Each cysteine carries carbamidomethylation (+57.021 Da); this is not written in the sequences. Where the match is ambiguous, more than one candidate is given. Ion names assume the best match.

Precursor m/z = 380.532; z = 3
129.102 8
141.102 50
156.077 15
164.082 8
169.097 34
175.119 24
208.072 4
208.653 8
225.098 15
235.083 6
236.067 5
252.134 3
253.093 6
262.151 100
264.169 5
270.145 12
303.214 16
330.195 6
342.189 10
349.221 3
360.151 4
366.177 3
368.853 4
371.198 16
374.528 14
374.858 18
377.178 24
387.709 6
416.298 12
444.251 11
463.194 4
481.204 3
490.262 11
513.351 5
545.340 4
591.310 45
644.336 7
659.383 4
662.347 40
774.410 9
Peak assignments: 175.119 -> y1, 374.858 -> precursor-NH3^3, 303.214 -> y2, 225.098 -> a2, 374.528 -> precursor-H2O^3, 416.298 -> y3, 444.251 -> y7^2, 342.189 -> y8^3, 774.410 -> y6, 208.653 -> y3^2, 253.093 -> b2, 330.195 -> y5^2, 387.709 -> y6^2, 235.083 -> b2-H2O, 236.067 -> b2-NH3, 264.169 -> y4-H2O^2, 545.340 -> y4, 659.383 -> y5, 463.194 -> b4-H2O, 481.204 -> b4, 366.177 -> b3
Proposed peptide: N(deam)HIN(deam)NELKR (prob. 98%)
Calculated monoisotopic mass: 1138.5731 Da
Share of listed intensity explained: 32%
Protein's organism: Homo sapiens
Observed mass: 1138.574 Da

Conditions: The sample derives from Homo sapiens. Sample conditions: material: purified recombinant MRN complex with ATM and DNA; strain: Expi293F (expression host); treatment: BS3 crosslinking with 80 bp dsDNA, ATP and ATM; extract: in-gel trypsin digest. Digestion protease: trypsin. Note that the instrument was Orbitrap Exploris 480. Peaks come from MaxQuant's processed lists, in which most multiply charged fragments are given as 1+.